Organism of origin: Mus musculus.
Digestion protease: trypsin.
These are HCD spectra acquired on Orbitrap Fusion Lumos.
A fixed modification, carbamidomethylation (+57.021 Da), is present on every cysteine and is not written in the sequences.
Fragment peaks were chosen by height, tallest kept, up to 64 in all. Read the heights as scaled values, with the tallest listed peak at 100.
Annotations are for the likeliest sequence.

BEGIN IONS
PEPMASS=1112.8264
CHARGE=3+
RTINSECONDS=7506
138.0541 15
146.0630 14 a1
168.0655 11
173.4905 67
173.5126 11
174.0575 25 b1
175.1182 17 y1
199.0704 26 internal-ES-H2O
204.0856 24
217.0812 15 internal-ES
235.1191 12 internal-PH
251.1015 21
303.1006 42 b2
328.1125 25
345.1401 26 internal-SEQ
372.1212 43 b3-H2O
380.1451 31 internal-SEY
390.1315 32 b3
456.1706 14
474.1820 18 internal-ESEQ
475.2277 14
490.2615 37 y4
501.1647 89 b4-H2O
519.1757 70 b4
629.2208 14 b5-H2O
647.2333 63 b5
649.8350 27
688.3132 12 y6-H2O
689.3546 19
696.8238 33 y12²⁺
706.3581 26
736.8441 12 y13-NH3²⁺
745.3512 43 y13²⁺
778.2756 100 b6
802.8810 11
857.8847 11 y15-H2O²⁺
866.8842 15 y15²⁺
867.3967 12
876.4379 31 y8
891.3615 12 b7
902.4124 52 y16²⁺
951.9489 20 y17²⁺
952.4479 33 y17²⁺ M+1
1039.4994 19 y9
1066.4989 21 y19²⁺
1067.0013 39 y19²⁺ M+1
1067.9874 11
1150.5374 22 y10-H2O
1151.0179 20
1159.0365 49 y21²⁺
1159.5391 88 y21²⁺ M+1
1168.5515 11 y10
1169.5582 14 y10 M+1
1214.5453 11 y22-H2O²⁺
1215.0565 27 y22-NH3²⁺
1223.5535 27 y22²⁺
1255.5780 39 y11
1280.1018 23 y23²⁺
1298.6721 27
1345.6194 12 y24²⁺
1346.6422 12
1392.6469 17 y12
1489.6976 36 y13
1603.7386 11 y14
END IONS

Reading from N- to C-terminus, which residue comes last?
Arginine [R].

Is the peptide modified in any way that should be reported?
Yes. The peptide carries the following: acetylation on the N-terminus.

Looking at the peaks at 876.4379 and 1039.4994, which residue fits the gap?
Observed 163.0615, residue mass 163.0633, matched to tyrosine (Y).

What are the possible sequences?
1) (ac)-MESEQMLEGQTQVAENPHSEYGLTDSVER, near certain, 99%

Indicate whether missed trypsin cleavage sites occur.
Missed sites: 0.

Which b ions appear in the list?
b1, b2, b3, b4, b5, b6 and b7.